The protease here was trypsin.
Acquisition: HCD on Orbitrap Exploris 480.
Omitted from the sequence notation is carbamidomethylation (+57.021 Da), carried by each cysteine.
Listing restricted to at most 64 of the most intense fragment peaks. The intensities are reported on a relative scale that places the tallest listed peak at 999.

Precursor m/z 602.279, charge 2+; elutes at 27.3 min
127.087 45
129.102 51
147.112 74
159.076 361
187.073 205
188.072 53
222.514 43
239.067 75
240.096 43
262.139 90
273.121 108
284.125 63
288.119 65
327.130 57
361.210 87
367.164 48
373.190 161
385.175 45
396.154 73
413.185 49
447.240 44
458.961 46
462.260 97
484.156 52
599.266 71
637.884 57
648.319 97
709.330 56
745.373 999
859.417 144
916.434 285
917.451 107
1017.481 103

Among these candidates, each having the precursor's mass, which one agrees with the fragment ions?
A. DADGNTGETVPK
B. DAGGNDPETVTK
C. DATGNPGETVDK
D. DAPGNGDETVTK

Answer: C
b and y ion matches: 3 for A, 3 for B, 12 for C and 4 for D.

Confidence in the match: 99%
Labelled peaks: [(129.10, "y1-H2O"), (147.11, "y1"), (159.08, "a2"), (187.07, "b2"), (262.14, "y2"), (273.12, "int TGN"), (284.13, "int PGE"), (288.12, "b3"), (327.13, "b4-H2O"), (361.21, "y3"), (373.19, "y7++"), (385.18, "int PGET"), (462.26, "y4"), (599.27, "int PGETVD"), (648.32, "y6"), (745.37, "y7"), (859.42, "y8"), (916.43, "y9"), (1017.48, "y10")]